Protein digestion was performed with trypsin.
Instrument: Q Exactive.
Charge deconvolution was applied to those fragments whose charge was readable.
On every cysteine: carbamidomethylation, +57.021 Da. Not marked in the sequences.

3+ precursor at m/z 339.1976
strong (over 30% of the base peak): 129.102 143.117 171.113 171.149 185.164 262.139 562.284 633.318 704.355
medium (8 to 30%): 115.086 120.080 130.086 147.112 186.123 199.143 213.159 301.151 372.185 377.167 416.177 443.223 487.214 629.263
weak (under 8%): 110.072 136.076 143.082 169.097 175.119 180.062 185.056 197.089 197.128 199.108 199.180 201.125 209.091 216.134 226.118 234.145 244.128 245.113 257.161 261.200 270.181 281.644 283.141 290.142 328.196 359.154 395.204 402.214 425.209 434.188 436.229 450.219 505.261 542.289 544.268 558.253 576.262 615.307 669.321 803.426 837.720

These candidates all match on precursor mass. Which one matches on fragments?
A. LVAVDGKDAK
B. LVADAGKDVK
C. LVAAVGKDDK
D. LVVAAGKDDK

D, LVVAAGKDDK. How many b and y ions does each candidate match? 5 for A, 5 for B, 9 for C and 11 for D.

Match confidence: 99%
Annotation:
- y7, 704.355
- a2, 185.164
- y6, 633.318
- y1-18, 129.102
- int VV-28, 171.149
- int VA-28, 143.117
- y2, 262.139
- int VA, 171.113
- y5, 562.284
- int GK, 186.123
- y1, 147.112
- y3, 377.167
- y1-17, 130.086
- b2, 213.159
- int VV, 199.143
- int AA-28, 115.086
- int AGKD, 372.185
- int GKDD, 416.177
- int GKD, 301.151
- int AA, 143.082
- int AGK, 257.161
- y4, 505.261
- y3-18, 359.154
- int AAGK, 328.196
- y5-18, 544.268
- y2-18, 244.128
- y8(2+), 402.214
- y5(2+), 281.644
- y8, 803.426
- y6-18, 615.307
- y2-17, 245.113
- int VVA, 270.181